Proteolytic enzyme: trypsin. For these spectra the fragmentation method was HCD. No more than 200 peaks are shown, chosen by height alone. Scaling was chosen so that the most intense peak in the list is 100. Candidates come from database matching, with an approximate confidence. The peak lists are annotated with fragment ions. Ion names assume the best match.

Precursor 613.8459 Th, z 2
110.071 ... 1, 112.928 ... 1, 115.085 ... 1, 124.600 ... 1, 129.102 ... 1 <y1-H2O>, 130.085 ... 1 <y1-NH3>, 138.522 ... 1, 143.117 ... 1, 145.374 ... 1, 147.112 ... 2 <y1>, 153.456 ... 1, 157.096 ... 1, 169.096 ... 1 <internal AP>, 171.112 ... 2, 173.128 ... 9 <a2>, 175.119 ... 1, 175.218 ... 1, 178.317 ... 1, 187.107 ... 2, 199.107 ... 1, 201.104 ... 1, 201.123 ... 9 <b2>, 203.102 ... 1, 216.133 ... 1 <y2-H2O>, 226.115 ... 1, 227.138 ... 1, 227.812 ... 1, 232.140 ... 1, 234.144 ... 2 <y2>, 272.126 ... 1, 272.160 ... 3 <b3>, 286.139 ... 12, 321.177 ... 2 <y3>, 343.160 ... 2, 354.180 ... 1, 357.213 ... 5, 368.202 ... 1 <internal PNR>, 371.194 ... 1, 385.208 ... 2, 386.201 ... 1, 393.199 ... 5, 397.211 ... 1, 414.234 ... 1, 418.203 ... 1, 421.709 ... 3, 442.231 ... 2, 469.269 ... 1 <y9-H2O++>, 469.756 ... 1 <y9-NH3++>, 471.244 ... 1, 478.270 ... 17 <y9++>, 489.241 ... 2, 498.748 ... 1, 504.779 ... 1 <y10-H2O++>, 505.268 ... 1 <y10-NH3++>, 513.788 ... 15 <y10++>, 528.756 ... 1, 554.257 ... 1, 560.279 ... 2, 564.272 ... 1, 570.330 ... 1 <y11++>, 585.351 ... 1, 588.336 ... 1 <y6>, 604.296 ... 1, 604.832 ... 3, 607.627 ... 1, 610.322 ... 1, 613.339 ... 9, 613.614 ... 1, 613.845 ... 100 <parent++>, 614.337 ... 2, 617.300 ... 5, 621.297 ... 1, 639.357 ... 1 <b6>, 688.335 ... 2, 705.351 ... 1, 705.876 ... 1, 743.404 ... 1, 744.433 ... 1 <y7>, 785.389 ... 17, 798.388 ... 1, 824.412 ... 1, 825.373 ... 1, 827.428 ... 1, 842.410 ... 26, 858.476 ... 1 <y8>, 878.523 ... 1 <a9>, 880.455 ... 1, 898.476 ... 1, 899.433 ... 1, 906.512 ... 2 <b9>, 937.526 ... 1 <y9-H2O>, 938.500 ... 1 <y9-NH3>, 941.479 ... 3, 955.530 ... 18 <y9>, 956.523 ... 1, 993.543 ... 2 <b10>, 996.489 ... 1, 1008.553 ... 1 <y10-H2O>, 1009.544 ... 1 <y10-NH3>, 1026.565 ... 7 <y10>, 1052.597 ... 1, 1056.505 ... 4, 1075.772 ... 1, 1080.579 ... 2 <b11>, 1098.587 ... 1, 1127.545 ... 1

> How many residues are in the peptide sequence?
Residues: 12.

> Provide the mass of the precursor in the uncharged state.
It is 1225.677 Da, since (m/z − 1.00728) × 2 gives that value.

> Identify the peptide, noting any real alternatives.
SLAPNRPGLSSK
ID confidence: very high, 99%
Lower-ranked matches: none
Apparently also in the isolation window: VADVGPAGAAGEGR, 2+, precursor 613.81. Ions: 171.112 -> b2 | 175.119 -> y1 | 232.140 -> y2 | 286.139 -> b3 | 385.208 -> b4 | 418.203 -> y4 | 442.231 -> b5 | 489.241 -> y5 | 560.279 -> y6 | 610.322 -> b7 | 617.300 -> y7 | 688.335 -> y8 | 785.389 -> y9 | 842.410 -> y10 | 941.479 -> y11 | 1056.505 -> y12 | 1127.545 -> y13